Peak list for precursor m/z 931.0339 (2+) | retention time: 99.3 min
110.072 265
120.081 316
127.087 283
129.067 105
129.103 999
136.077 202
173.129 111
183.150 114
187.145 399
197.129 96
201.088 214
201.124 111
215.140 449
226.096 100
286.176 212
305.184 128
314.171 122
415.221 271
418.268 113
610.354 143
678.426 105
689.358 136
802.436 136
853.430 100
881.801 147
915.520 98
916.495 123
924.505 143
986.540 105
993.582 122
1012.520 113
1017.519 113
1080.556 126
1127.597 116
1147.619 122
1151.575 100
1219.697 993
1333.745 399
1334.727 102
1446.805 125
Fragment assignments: 129.10 (y1-H2O); 1219.70 (y11); 215.14 (b2); 1333.75 (y12); 187.15 (a2); 120.08 (imm(F)); 415.22 (b4); 201.09 (AE internal); 286.18 (b3); 610.35 (y11++); 689.36 (PETTLF internal); 305.18 (y3); 314.17 (LAE internal); 418.27 (y4); 678.43 (y6); 197.13 (b2-H2O)
Candidates: {"TLAELNPETTLFIIASK": 0.90}
Modified residues: none
Chemical formula: C85H141N19O27
Backbone bonds with an ion: 8 of 16

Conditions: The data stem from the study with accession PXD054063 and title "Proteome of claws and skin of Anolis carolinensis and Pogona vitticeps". Species in the dataset: Anolis carolinensis and Pogona vitticeps. The study tests whether genes linked to claws (hair keratin homologs and epidermal differentiation complex genes EDYM1 and EDCCs) are expressed as proteins in lizard claws. Claws or claw-bearing toes and skin of the green anole and bearded dragon were compared by shotgun proteomics. Recorded for this sample: material: back skin. Protein digestion was performed with trypsin. Spectra from Orbitrap Exploris 480, fragmentation method HCD.